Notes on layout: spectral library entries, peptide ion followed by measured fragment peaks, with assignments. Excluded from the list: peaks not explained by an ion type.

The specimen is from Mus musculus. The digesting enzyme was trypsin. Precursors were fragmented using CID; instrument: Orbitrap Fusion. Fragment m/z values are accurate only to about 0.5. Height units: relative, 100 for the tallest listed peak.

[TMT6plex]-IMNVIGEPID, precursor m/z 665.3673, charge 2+
344.23 [47] (y3)
473.29 [2] (y4)
530.41 [11] (y5)
643.35 [6] (y6)
687.62 [6] (b4)
800.56 [15] (b5)
801.63 [2] (b5 isotope)
857.64 [2] (b6)
986.66 [100] (b7)
Certainty: very strong

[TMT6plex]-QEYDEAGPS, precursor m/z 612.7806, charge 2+
185.10 [2] (y2-H2O)
203.24 [33] (y2)
242.27 [7] (y3-H2O)
260.16 [19] (y3)
331.20 [12] (y4)
603.91 [84] (prec-H2O++)
650.44 [3] (b3)
765.50 [6] (b4)
894.47 [24] (b5)
895.32 [3] (b5 isotope)
965.53 [54] (b6)
966.68 [2] (b6 isotope)
1004.62 [4] (b7-H2O)
1022.57 [100] (b7)
1023.74 [3] (b7 isotope)
Certainty: very strong